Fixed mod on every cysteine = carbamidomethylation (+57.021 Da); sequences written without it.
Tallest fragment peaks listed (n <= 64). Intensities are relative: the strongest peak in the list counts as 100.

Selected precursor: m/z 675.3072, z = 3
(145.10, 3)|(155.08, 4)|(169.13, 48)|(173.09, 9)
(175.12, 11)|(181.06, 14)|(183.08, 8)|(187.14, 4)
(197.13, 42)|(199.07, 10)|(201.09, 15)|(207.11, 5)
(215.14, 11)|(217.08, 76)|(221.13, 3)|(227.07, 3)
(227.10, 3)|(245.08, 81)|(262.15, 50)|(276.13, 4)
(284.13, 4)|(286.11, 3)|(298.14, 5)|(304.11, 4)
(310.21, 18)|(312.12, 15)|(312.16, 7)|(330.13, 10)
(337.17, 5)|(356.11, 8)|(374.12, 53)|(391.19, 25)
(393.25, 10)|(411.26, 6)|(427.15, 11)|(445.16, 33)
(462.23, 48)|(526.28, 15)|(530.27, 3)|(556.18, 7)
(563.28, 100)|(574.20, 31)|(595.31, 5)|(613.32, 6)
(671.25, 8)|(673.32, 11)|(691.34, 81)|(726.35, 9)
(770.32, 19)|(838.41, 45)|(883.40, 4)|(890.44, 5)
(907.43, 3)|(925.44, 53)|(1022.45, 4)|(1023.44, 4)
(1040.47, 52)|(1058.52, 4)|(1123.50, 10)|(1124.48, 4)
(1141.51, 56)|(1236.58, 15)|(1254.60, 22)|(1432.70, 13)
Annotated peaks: 175.12 y1 | 262.15 y2 | 391.19 y3 | 462.23 y4 | 563.28 y5 | 691.34 y6 | 838.41 y7 | 925.44 y8 | 1040.47 y9 | 1141.51 y10 | 1254.60 y11 | 245.08 b2 | 374.12 b3 | 445.16 b4 | 574.20 b5 | 671.25 b6 | 770.32 b7 | 883.40 b8 | 673.32 y6-18 | 337.17 y6-18^2 | 907.43 y8-18 | 1022.45 y9-18 | 1023.44 y9-17 | 1123.50 y10-18 | 1124.48 y10-17 | 1236.58 y11-18 | 1432.70 y13-18 | 227.07 b2-18 | 356.11 b3-18 | 427.15 b4-18 | 217.08 a2 | 145.10 int TA-28 | 155.08 int TA-18 | 169.13 int PV-28 | 173.09 int TA | 183.08 int EA-18 | 187.14 int LT-28 | 197.13 int PV | 201.09 int EA | 215.14 int LT | 227.10 int EP | 276.13 int FQ | 286.11 int TDS-18 | 298.14 int AEP | 304.11 int TDS | 310.21 int PVL | 312.12 int EEA-18 | 330.13 int EEA | 411.26 int PVLT | 526.28 int PVLTD | 613.32 int PVLTDS
Top hit: DEEAEPVLTDSFQTAESR - secure
Mods: none | Elemental formula: C84H130N22O36 | Explained intensity: 93% | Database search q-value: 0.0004 | Neutral mass: 2022.900 Da

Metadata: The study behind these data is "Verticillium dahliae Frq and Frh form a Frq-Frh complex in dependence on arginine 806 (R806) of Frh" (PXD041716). Taxon: Verticillium dahliae JR2. Recorded for this sample: strain: JR2; material: mycelium; medium: simulated xylem medium; time: 2 days; extract: GFP pull-down eluate. The proteins underwent trypsin digestion. The instrument in this experiment was Q Exactive HF. Processing: isotope clusters collapsed and converted to charge 1; other peaks left as measured.